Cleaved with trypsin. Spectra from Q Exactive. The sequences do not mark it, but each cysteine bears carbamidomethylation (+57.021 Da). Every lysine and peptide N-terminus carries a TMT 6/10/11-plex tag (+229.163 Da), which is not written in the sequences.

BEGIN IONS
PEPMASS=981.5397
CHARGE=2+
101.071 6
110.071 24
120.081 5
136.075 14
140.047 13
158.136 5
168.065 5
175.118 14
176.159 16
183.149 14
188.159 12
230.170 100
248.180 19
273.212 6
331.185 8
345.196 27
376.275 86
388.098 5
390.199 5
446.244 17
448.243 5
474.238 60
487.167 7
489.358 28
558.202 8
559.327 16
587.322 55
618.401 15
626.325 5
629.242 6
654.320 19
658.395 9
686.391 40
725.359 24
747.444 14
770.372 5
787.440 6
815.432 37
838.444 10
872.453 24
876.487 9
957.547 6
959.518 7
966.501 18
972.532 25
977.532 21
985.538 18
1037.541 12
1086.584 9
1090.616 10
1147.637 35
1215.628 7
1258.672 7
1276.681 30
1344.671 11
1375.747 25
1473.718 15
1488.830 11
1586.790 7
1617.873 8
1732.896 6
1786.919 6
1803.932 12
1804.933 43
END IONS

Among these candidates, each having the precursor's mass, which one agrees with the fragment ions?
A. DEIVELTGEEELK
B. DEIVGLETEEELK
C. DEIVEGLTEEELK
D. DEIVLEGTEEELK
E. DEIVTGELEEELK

C
The b and y ions that match come to 20 for A, 20 for B, 24 for C, 20 for D and 19 for E.

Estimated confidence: almost certain
Peak assignments:
ion	m/z
whole tag	230.170
b1	345.196
y1	376.275
a2	446.244
b2	474.238
y2	489.358
a3	559.327
b3	587.322
y3	618.401
a4	658.395
b4	686.391
y4	747.444
a5	787.440
b5	815.432
b6	872.453
y5	876.487
a7	957.547
y6-H2O	959.518
p-H2O++	972.532
y6	977.532
b7	985.538
b8	1086.584
y7	1090.616
y8	1147.637
b9	1215.628
y9-H2O	1258.672
y9	1276.681
b10	1344.671
y10	1375.747
b11	1473.718
y11	1488.830
b12	1586.790
y12	1617.873